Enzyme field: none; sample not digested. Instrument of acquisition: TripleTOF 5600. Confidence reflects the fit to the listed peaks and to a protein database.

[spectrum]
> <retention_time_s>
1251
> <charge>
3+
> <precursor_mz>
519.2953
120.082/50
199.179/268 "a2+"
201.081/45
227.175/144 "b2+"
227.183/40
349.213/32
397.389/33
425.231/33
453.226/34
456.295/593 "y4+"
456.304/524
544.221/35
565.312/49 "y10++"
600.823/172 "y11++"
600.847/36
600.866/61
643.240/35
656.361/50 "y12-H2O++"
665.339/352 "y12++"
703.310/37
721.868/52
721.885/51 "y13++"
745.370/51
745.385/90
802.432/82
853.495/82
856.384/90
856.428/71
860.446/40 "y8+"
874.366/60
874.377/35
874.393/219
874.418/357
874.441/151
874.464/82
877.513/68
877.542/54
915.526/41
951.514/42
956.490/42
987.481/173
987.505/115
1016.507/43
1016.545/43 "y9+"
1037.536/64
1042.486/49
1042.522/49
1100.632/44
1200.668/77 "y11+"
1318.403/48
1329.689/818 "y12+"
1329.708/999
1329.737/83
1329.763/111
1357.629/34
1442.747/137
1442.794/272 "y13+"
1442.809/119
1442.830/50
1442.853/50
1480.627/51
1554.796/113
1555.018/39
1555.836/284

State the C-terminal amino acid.
Arginine, symbol R.

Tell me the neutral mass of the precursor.
It comes to 1554.864 Da, via (m/z − 1.00728) × 3.

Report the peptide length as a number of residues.
Residue count: 14.

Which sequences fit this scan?
IIEALRGTMDPALR (99%)

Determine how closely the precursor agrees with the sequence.
The error is +5.7 ppm, given a calculated m/z of 519.2923.

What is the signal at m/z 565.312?
The peak at m/z 565.312 is y10++: the last 10 residues (LRGTMDPALR), charge 2+.